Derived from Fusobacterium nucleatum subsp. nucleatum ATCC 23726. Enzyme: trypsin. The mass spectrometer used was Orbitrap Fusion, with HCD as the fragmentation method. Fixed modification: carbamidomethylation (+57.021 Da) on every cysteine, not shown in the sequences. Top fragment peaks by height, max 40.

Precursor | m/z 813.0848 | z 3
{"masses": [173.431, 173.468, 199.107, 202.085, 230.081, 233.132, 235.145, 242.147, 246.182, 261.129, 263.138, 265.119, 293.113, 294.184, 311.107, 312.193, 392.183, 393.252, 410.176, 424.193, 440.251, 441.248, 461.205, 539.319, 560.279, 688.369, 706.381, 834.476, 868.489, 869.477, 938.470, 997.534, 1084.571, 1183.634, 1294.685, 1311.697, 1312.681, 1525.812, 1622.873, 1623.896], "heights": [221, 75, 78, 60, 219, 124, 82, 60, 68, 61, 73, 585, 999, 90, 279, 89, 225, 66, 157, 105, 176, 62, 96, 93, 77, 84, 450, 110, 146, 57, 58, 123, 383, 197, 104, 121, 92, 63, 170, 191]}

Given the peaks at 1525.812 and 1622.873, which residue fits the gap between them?
With a residue mass of 97.053, proline (P) matches the gap of 97.061.

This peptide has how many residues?
Residues: 20.

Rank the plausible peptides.
YEVYM(ox)LPTLQVSYKPTDFVK
Confidence in the match: 0.99

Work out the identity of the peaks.
- int. PT, 199.11
- int. M(ox)L-CO, 233.13
- int. VY-CO, 235.15
- y(2)+, 246.18
- int. M(ox)L, 261.13
- int. VY, 263.14
- a(2)+, 265.12
- b(2)+, 293.11
- int. LPT-H2O, 294.18
- int. YM(ox), 311.11
- int. LPT, 312.19
- b(3)+, 392.18
- y(3)+, 393.25
- int. VYM(ox), 410.18
- int. YM(ox)L, 424.19
- int. PTLQ, 440.25
- int. PTDF, 461.21
- int. PTLQV, 539.32
- y(6)-H2O+, 688.37
- y(6)+, 706.38
- y(7)+, 834.48
- y(15)++, 868.49
- y(8)+, 997.53
- y(9)+, 1084.57
- y(10)+, 1183.63
- y(11)-NH3+, 1294.69
- y(11)+, 1311.70
- y(13)+, 1525.81
- y(14)+, 1622.87

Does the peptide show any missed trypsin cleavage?
There are none.

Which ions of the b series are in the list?
b2 and b3.